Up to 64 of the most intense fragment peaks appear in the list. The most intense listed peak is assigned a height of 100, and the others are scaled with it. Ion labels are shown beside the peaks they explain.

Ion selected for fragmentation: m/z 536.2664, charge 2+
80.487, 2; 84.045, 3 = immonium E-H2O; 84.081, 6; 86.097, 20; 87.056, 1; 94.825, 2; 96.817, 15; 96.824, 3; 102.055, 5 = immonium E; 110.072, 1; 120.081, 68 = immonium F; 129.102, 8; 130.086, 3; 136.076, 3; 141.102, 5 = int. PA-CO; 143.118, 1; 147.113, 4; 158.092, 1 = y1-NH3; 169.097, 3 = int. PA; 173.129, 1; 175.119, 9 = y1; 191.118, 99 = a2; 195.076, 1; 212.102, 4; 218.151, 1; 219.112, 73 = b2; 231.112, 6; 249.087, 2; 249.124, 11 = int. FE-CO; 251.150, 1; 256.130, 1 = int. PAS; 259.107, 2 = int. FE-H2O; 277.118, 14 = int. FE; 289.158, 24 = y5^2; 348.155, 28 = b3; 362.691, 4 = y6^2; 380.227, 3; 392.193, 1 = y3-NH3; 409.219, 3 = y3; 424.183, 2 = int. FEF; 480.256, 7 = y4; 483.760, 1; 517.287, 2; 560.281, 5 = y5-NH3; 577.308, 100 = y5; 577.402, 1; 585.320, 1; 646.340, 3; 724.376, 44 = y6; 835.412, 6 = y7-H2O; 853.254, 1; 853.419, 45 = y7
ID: AFEFPASFR
Posterior probability: 99%
PTMs: none
Chemical formula: C52H70N12O13
Theoretical neutral mass: 1070.5185 Da
Error: -0.3 ppm
Share of listed intensity explained: 85%
Bonds covered: 6 of 8
Order not shown by the fragments: A1-F2, S7-F8

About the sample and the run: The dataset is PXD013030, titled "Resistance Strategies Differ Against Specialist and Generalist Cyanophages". Conditions of this sample: organism: Synechococcus; treatment: uninfected. The protease here was trypsin. Data were collected with HCD fragmentation on Q Exactive.